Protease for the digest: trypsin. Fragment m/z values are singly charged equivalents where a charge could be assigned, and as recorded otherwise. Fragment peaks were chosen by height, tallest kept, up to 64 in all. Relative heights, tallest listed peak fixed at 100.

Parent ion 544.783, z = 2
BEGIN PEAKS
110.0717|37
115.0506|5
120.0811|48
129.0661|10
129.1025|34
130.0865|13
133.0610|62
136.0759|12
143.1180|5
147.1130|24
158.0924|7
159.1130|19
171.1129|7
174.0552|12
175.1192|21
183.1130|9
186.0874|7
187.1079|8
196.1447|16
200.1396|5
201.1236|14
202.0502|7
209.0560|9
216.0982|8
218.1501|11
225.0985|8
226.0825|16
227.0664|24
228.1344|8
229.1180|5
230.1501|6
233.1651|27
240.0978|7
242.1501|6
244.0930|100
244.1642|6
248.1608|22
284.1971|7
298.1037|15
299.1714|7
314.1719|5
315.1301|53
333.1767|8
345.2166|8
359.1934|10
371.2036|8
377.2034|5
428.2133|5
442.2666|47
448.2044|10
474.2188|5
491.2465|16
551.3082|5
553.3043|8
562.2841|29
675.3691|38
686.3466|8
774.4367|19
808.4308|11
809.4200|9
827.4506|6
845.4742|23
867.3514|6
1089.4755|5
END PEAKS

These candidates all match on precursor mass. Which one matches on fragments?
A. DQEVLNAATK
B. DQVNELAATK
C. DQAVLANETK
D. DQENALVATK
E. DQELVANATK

Option C, DQAVLANETK.

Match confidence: almost certain
Fragment assignments:
m/z 147.1130: y1 +K
m/z 248.1608: y2 +T
m/z 377.2034: y3 +E
m/z 491.2465: y4 +N
m/z 562.2841: y5 +A
m/z 675.3691: y6 +L
m/z 774.4367: y7 +V
m/z 845.4742: y8 +A
m/z 244.0930: b2 +DQ
m/z 315.1301: b3 +A
m/z 129.1025: y1-H2O
m/z 130.0865: y1-NH3
m/z 230.1501: y2-H2O
m/z 359.1934: y3-H2O
m/z 474.2188: y4-NH3
m/z 226.0825: b2-H2O
m/z 227.0664: b2-NH3
m/z 298.1037: b3-NH3
m/z 216.0982: a2
m/z 143.1180: internal-AV-CO
m/z 158.0924: internal-AN-CO
m/z 171.1129: internal-AV
m/z 186.0874: internal-AN
m/z 284.1971: internal-AVL
m/z 299.1714: internal-QAV
m/z 428.2133: internal-LANE